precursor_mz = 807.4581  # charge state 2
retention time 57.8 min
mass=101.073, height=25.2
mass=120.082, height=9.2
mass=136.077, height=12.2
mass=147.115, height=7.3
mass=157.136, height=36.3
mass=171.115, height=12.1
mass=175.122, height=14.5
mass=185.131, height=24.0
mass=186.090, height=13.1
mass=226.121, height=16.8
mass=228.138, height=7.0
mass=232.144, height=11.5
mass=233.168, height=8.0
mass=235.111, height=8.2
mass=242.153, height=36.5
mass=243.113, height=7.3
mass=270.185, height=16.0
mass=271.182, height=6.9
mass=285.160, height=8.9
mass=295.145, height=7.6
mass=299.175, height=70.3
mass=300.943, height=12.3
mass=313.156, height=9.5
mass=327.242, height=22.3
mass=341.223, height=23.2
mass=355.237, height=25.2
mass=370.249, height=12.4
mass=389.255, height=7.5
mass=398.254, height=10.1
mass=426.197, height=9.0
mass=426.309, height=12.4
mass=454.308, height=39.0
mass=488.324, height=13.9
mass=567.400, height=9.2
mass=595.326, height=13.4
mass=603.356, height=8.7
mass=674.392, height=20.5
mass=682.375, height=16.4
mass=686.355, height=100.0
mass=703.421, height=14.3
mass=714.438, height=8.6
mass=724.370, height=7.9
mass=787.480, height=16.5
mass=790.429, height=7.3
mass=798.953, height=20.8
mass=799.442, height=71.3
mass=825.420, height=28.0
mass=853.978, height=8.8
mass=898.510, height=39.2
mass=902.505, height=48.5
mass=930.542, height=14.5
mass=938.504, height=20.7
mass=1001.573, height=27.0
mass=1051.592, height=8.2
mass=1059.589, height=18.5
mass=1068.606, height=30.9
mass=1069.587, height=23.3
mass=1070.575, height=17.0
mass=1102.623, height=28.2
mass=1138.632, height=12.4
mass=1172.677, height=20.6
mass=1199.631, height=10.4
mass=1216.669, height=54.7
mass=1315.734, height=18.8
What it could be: {"IGQVNTVDIADVLTR": "99%"}
Modified residues: none | Formula: C69H120N20O24 | Calculated mass: 1612.8784 Da | Mass error: +14.4 ppm | Explained intensity: 33% | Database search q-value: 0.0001 | Measured neutral mass: 1612.902 Da | Residues whose order the peaks leave open: I1-G2, L13-T14
Ion assignments:
| m/z | ion |
|---|---|
| 299.175 | b3 |
| 1216.669 | y11 |
| 902.505 | y8 |
| 1102.623 | y10 |
| 1001.573 | y9 |
| 101.073 | imm. Q |
| 798.953 | parent-17^2 |
| 674.392 | y6 |
| 1315.734 | y12 |
| 787.480 | y7 |
| 175.122 | y1 |
| 488.324 | y4 |
| 595.326 | b6-18 |
| 171.115 | b2 |
| 1199.631 | y11-17 |
| 285.160 | GQV internal |
| 603.356 | y5 |
| 389.255 | y3 |
| 271.182 | a3 |

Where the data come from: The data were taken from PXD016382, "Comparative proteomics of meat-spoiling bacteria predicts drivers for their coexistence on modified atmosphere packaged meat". Sample details: material: bacterial cells; medium: meat simulation medium; time: exponential growth phase. The enzyme used for digestion was trypsin. Precursors were fragmented using HCD; instrument: Q Exactive HF-X.